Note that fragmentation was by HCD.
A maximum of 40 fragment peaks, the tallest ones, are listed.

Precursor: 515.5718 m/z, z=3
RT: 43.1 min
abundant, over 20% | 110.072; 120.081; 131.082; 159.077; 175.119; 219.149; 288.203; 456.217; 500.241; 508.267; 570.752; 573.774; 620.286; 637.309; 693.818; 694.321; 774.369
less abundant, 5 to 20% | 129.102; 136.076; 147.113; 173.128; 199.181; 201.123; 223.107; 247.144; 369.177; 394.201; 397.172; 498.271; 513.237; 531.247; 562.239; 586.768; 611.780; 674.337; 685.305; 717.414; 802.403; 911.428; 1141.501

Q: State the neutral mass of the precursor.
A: The calculation (m/z − 1.00728) × 3 returns 1543.694 Da.

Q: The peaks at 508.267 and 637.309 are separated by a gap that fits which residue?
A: That is a gap of 129.042, so it matches glutamate (E) (residue mass 129.043).

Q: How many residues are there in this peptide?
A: Its length is 12 residues.

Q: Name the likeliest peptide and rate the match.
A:
* SAFVDNHHEWFR (near certain)

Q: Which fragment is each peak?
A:
175.119	y1 +R
508.267	y3 +WF
637.309	y4 +E
774.369	y5 +H
911.428	y6 +H
456.217	y6 2+
513.237	y7 2+ +N
570.752	y8 2+ +D
620.286	y9 2+ +V
693.818	y10 2+ +F
159.077	b2 +SA
562.239	y8-NH3 2+
685.305	y10-NH3 2+
131.082	a2
219.149	internal FV-CO
247.144	internal FV
110.072	imm. H
120.081	imm. F
694.321	y10 2+ isotope